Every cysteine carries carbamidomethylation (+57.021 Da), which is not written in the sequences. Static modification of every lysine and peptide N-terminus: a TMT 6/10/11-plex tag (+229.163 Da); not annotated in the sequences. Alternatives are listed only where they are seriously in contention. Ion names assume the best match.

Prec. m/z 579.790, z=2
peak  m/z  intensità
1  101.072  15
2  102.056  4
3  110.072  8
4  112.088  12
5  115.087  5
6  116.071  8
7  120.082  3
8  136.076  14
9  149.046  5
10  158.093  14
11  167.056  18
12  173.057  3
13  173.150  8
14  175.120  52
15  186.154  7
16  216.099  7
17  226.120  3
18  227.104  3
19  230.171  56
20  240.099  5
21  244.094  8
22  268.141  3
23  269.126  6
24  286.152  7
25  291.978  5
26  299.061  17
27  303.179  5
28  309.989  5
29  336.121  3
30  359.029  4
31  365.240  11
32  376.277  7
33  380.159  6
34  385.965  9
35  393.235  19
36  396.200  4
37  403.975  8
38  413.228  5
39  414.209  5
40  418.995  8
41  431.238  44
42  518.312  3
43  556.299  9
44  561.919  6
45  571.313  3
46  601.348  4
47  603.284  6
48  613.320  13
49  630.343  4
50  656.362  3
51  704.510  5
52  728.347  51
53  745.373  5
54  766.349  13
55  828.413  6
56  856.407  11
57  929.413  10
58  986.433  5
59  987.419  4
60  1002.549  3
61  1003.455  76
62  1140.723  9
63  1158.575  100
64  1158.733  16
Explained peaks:
175.120,y(1)
303.179,y(2)
431.238,y(3)
603.284,y(5)
766.349,y(6)
393.235,b(1)
556.299,b(2)
613.320,b(3)
728.347,b(4)
856.407,b(5)
158.093,y(1)-17
286.152,y(2)-17
413.228,y(3)-18
414.209,y(3)-17
365.240,a(1)
828.413,a(5)
1158.575,precursor
336.121,internal-YGD
101.072,imm Q
112.088,imm R-17
136.076,imm Y
230.171,intact tag
Peptide candidates: {"YYGDQQR": 0.99}
Modifications: only the fixed ones | Chemical formula: C48[13C]4H76N13[15N]O16 | Cleavages seen: 6 of 6 | From protein: Trigger factor (tig, Q0KBK5) | Protein positions: 403-409 | Precursor neutral mass: 1157.565 Da | Peptide ends: one end was not made by the enzyme | Order not shown by the fragments: none

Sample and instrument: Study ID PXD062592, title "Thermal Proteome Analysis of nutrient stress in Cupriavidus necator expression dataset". Origin (species): Cupriavidus necator H16. Experimental condition: strain: H16; material: cells. For digestion, trypsin was used. Analysis was carried out on Q Exactive. Fragment m/z values are singly charged equivalents where a charge could be assigned, and as recorded otherwise.